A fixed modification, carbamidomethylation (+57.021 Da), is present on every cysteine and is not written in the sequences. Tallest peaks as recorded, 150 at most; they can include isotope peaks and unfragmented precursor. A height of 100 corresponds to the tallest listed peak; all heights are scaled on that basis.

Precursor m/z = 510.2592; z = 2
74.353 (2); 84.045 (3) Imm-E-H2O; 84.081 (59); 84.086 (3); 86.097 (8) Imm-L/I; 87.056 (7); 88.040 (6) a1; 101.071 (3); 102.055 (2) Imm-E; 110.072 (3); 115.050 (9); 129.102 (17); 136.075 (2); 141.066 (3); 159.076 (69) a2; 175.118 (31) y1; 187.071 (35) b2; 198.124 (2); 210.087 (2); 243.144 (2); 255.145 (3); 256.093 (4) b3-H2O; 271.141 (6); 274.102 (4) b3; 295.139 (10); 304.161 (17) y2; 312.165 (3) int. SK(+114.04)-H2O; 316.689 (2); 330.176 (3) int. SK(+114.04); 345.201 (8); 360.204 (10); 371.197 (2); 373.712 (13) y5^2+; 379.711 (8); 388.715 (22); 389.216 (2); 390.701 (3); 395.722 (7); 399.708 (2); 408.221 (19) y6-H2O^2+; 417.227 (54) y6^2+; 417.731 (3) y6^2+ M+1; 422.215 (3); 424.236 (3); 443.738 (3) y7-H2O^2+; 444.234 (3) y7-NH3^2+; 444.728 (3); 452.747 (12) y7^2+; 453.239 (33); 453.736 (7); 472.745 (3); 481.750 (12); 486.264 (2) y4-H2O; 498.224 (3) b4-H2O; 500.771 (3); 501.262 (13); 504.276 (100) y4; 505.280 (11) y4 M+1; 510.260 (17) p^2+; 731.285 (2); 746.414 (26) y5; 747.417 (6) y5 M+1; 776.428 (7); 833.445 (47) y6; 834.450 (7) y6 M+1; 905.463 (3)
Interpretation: DASK(+114.04)SLER
Posterior probability: 99%
Modifications: a diglycine remnant of ubiquitin on K4; Share of listed intensity explained: 64%; From protein: COMM domain-containing protein 3 (Commd3, Q63829)

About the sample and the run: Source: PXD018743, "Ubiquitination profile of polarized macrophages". This one is from Mus musculus. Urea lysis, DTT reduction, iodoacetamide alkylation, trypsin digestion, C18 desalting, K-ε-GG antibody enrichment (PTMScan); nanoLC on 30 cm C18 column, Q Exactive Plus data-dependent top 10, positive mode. Sample conditions: material: macrophages; treatment: vehicle (PBS); extract: K-ε-GG ubiquitin remnant peptide enrichment. The proteins underwent trypsin digestion. Fragmentation was done with HCD.